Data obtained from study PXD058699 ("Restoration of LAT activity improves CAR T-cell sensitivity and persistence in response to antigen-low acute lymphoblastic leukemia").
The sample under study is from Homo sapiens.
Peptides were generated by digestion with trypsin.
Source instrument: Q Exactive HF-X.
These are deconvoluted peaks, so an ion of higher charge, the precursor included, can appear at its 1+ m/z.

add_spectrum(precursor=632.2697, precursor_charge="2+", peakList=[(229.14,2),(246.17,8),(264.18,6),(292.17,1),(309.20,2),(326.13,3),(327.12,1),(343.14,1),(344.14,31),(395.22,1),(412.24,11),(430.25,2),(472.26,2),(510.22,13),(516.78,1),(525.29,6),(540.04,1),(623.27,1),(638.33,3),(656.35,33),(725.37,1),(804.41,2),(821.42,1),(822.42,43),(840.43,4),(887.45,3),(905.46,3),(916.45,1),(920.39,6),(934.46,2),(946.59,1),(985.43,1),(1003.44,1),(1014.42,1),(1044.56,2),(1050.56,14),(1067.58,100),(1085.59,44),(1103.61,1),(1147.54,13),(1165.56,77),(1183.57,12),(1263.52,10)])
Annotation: {"309.20": "y2 +QR[+6.0201]", "472.26": "y3 +Y", "656.35": "y5 +PS", "920.39": "y7 +PS[+79.9663]", "344.14": "b2 +R[+6.0201]T[+79.9663]", "292.17": "y2-NH3", "638.33": "y5-H2O", "725.37": "y6-H3PO4", "822.42": "y7-H3PO4", "1003.44": "y8-H3PO4", "246.17": "b2-H3PO4", "326.13": "b2-H2O", "327.12": "b2-NH3", "510.22": "b4-H3PO4", "985.43": "b8-H3PO4", "623.27": "precursor-H2O 2+"}
Peptide call: R[+6.0201]T[+79.9663]PS[+79.9663]PSYQR[+6.0201] [confident]
Bond coverage: 4 of 8
From protein: Zinc finger CCCH domain-containing protein 13 (ZC3H13, Q5T200)
Position in protein: 353-361
Taxon: Homo sapiens
Residues the ladder does not order: R1-T2, P3-S4, P5-S6, Q8-R9